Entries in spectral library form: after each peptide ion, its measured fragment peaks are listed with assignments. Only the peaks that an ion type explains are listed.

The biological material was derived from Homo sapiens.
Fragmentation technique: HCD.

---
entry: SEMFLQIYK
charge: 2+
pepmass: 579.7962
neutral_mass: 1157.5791
mz_values: [942.507,811.469,664.403,551.320,534.292,533.307,520.258,518.298,502.300,423.261,405.212,392.199,389.218,355.232,348.121,310.176,279.116,261.159,251.121,242.149,233.164,217.082,214.154,189.087,147.113,136.075,130.086,129.102,120.081]
intensity_values: [56,60,46,16,13,3,12,2,7,19,3,6,22,6,14,27,15,6,17,17,3,100,2,92,14,8,8,10,36]
ann: ["y7","y6","y5","y4","y4-NH3","y4-H2O","internal MFLQ","internal LQIY","internal FLQI","y3","internal QIY","internal MFL","internal FLQ","internal LQI","b3","y2","internal MF","internal FL","internal MF-CO","internal LQ","internal FL-CO","b2","internal LQ-CO","a2","y1","Y immonium","y1-NH3","y1-H2O","F immonium"]
How sure: 0.99

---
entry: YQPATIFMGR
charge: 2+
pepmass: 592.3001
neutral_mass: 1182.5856
mz_values: [892.470,875.452,874.462,795.418,724.381,623.328,510.250,501.764,446.738,437.733,363.180,292.129,275.103,270.145,264.134,252.133,175.120,169.097,141.102,136.076,120.081]
intensity_values: [100,2,3,6,15,2,10,2,10,10,2,20,10,2,2,2,1,3,6,54,2]
ann: ["y8","y8-NH3","y8-H2O","y7","y6","y5","y4","y9-H2O++","y8++","y8-H2O++","y3","b2","b2-NH3","internal PAT","a2","internal PAT-H2O","y1","internal PA","internal PA-CO","Y immonium","F immonium"]
How sure: 0.99

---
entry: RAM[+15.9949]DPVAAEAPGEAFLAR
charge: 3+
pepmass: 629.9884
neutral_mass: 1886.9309
mz_values: [1060.550,1028.492,1000.493,964.495,957.454,931.512,893.454,860.470,828.408,763.416,757.372,706.398,686.335,587.264,577.352,506.314,490.212,479.230,466.257,430.738,426.213,414.709,379.190,355.164,343.671,284.126,272.126,201.088,175.121,155.083,143.083,120.082]
intensity_values: [4,17,6,7,20,13,5,100,21,23,31,7,27,6,13,6,13,8,4,40,5,20,22,5,8,6,9,12,8,4,6,9]
ann: ["y10","b10","a10","b10-CH4SO","b9","y9","b9-CH4SO","y8","b8","y7","b7","y6","b6","b5","y5","y4","b4","b9++","y9++","y8++","b4-CH4SO","b8++","b7++","internal EAPG","b6++","internal PGE","internal AAE","internal AE","y1","internal PG","internal AA","F immonium"]
How sure: 0.99

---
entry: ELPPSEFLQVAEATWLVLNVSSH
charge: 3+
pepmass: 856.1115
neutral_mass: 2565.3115
mz_values: [1512.768,1495.748,1494.765,1426.722,1340.682,1226.650,1162.594,1155.618,1140.597,1122.589,1054.567,1041.525,913.469,868.489,782.381,755.405,671.341,656.336,558.259,543.254,429.210,411.189,330.141,288.134,243.133,243.108,225.098,215.139,201.087,159.092,156.077,110.071]
intensity_values: [9,9,11,7,7,8,8,15,20,7,30,19,7,71,7,90,14,75,10,69,23,14,47,9,19,31,9,35,18,100,37,7]
ann: ["b14","b14-NH3","b14-H2O","y13","b12","y11","y21++","y10","b10","b10-H2O","y9","b9","b8","y8","b7-H2O","y7","internal PPSEFL","y6","internal PPSEF","y5","y4","internal PPSE","y3","internal TW","b2","y2","y2-H2O","a2","internal AE","W immonium","y1","H immonium"]
How sure: 0.99